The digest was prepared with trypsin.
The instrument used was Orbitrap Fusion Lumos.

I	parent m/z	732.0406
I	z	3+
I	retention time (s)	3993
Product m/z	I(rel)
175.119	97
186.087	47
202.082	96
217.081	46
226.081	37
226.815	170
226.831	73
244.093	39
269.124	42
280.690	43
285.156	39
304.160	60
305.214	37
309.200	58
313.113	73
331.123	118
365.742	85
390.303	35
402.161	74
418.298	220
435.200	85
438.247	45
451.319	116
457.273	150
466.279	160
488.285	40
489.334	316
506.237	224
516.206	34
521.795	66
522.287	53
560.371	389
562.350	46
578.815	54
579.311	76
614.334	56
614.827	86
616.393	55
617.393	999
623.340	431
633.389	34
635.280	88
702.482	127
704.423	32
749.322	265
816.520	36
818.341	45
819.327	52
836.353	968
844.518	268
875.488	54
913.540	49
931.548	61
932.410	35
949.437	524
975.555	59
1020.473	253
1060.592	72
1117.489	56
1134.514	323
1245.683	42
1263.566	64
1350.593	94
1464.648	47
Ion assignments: y1 175.119 | y2 304.160 | y3 435.200 | y4 506.237 | y5 635.280 | y6 749.322 | y7 836.353 | y8 949.437 | y9 1020.473 | y10 1134.514 | y11 1263.566 | y12 1350.593 | b1 418.298 | b2 489.334 | b3 560.371 | b4 617.393 | b6 844.518 | b7 931.548 | b8 1060.592 | b10 1245.683 | y7-H2O 818.341 | y7-NH3 819.327 | y8-NH3 932.410 | y10-NH3 1117.489 | b7-H2O 913.540 | a1 390.303 | a6 816.520 | internal NA 186.087 | internal NS 202.082 | internal SE 217.081 | internal EN-H2O 226.081 | internal EN 244.093 | internal GLN 285.156 | internal NSE-H2O 313.113 | internal NSE 331.123 | internal SENA 402.161 | intact tag 305.214
Best candidate: (tmtpro)-LAAGLNSENALSNEAMER, probability 99%
Mods: a TMTpro tag on the N-terminus
Formula: C84[13C]7H153N25[15N]2O33S
Precursor mass error: -0.9 ppm
Matched intensity: 73%
Bonds covered: 16 of 17
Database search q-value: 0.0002
Observed mass: 2193.100 Da